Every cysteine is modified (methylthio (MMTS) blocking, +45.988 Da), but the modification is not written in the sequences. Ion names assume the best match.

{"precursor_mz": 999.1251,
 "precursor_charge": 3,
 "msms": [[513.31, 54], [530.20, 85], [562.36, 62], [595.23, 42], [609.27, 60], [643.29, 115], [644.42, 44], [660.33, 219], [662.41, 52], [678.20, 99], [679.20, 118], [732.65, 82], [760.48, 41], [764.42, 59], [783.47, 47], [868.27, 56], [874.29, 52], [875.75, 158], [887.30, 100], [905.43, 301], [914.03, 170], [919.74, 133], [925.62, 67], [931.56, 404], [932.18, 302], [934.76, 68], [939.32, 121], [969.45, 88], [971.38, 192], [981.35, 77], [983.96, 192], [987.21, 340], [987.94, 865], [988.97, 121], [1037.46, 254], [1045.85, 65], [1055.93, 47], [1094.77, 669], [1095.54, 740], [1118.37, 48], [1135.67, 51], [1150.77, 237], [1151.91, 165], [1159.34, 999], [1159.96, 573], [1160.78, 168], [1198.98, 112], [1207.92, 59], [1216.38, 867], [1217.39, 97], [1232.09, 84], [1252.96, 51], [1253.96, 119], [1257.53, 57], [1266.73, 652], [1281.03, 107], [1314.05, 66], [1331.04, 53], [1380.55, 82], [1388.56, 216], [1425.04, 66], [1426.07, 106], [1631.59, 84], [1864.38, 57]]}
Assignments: 660.33 b6-H2O+ | 678.20 b6+ | 874.29 y15++ | 905.43 b8-NH3+ | 931.56 y16++ | 939.32 y8-NH3+ | 987.94 y17++ | 1037.46 y18++ | 1094.77 y19++ | 1150.77 y20-H2O++ | 1159.34 y20++ | 1216.38 y21++ | 1257.53 y22-H2O++ | 1266.73 y22++ | 1331.04 y23++ | 1388.56 y24++ | 1425.04 b25++
Potential peptides:
1. GYDQTLEDVLNDAVFDEDHDEMVVVK (90%)
Elemental formula: C129H195N31O49S; Error: +3.1 ppm; Intensity explained: 51%; Bonds covered: 11 of 25; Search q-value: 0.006; Measured neutral mass: 2994.353 Da; Stretches of unproven order: G1-Y2, D12-V25

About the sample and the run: Species: Bemisia tabaci. Conditions of this sample: material: whole adult insects; medium: cotton seedlings. Cleaved with trypsin. The spectra were recorded on LTQ Orbitrap Velos. Expect fragment mass errors of up to 0.5 m/z.